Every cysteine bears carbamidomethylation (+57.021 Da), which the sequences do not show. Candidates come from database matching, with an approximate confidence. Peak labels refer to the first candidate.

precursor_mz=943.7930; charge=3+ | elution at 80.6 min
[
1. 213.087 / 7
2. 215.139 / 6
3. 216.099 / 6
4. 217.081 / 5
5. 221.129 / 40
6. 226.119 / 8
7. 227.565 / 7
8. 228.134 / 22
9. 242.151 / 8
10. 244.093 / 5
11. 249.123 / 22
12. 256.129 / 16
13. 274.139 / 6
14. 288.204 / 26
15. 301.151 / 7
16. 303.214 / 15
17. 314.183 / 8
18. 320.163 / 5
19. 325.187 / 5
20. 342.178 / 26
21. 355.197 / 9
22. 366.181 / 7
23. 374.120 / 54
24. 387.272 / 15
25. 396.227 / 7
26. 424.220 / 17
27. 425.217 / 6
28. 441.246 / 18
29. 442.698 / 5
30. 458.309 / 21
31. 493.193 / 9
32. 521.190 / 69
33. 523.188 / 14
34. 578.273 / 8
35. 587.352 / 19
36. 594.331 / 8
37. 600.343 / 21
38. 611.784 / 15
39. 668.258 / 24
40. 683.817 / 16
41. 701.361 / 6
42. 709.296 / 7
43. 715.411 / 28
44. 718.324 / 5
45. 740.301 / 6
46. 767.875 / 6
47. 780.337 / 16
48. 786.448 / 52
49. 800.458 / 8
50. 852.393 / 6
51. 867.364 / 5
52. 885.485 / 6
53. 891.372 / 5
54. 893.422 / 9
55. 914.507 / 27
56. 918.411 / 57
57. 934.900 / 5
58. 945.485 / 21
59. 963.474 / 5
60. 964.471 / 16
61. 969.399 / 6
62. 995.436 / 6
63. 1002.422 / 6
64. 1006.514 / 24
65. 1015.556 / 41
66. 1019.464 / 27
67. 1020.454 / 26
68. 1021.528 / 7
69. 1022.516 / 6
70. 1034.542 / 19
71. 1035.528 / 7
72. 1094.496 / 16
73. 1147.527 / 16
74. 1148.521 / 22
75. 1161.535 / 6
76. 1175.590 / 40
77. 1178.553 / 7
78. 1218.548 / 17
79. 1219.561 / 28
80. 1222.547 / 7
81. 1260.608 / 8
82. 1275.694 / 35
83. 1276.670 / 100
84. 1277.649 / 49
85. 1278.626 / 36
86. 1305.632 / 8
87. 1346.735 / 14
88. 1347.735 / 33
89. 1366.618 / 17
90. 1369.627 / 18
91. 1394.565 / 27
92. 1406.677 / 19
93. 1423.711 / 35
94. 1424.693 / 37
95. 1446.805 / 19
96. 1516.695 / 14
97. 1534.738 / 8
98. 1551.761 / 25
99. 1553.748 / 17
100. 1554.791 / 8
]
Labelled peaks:
288.204: y2
387.272: y3
458.309: y4
587.352: y5
715.411: y6
786.448: y7
914.507: y8
1015.556: y9
1175.590: y10
1423.711: y12
1551.761: y13
780.337: b7
893.422: b8
1278.626: b12
1406.677: b13
1553.748: b14
1534.738: y13-NH3
767.875: y13-NH3 2+
1161.535: b11-H2O
1260.608: b12-H2O
301.151: TQA internal
366.181: HN[Deamidated]L internal
709.296: PDMHN[Deamidated]L internal
Candidate sequences:
* LAPDMHN[Deamidated]LASQVQFTCTQAQEAVLR, probability 90%
Mods: deamidation on N7 | Formula: C120H193N35O40S2 | Monoisotopic mass: 2828.3585 Da | Precursor error: -0.5 ppm | Cleavages seen: 14 of 24 | Taxon: Myxococcus xanthus | Order not shown by the fragments: L1-N7, A9-V12, L24-R25

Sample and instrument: Organism: Myxococcus xanthus DK 1622. Sample details: strain: DK1622 derivative. The proteins had been digested by trypsin. For these measurements the instrument was Q Exactive.